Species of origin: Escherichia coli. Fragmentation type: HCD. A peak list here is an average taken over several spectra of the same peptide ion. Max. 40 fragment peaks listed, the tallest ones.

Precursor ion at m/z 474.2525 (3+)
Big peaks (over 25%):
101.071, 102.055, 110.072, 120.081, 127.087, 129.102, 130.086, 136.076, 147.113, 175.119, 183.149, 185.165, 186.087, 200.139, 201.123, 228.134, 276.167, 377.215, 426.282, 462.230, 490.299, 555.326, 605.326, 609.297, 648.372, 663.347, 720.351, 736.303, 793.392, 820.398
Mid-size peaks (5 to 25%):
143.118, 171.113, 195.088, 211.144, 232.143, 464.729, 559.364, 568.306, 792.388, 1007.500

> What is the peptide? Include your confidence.
VWKETESALTTR (99%)

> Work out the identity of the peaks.
immonium E 102.06, y1 175.12, y2 276.17, y3 377.22, y4 490.30, y10++ 568.31, y6 648.37, y9 1007.50

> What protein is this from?
Multifunctional CCA protein (cca, P06961), residues 177 to 188.

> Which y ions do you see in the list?
y1, y2, y3, y4, y6, y9 and y10.

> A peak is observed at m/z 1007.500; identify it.
The signal at m/z 1007.500 is annotated y9: the last 9 residues (ETESALTTR), charge 1+.